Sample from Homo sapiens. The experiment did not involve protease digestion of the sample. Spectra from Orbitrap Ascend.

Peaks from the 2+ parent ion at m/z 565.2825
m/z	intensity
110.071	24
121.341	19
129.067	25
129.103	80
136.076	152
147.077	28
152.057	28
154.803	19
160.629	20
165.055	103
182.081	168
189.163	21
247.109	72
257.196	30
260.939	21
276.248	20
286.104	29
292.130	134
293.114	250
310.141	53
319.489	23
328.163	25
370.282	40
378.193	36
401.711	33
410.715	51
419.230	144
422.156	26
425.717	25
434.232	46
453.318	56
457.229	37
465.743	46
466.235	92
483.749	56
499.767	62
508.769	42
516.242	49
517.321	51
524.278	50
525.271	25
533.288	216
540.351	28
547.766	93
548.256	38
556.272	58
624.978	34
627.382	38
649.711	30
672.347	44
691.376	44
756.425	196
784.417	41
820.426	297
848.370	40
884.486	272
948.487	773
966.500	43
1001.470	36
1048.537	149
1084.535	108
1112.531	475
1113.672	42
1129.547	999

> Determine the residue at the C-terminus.
Tyrosine, written Y.

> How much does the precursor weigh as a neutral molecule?
Neutral mass = 2 × (m/z − 1.00728) = 1128.550 Da.

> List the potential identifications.
KKLM(+15.99)SSEQY
Confidence: very high
Other candidates: n/a

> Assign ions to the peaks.
y1	182.081
y2	310.141
y8	1001.470
b2	257.196
b3	370.282
b4	517.321
b6	691.376
b7	820.426
b7++	410.715
b8	948.487
y2-H2O	292.130
y2-NH3	293.114
y3-NH3	422.156
b4-CH4SO	453.318
b5-CH4SO	540.351
b6-CH4SO	627.382
b7-CH4SO	756.425
b7-H2O++	401.711
b8-CH4SO	884.486
b8-H2O++	465.743
b8-NH3++	466.235
p-CH4SO++	533.288
p-H2O++	556.272
immonium Y	136.076

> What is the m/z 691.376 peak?
The identity of the m/z 691.376 peak is b6: the first 6 residues (KKLMSS), charge 1+.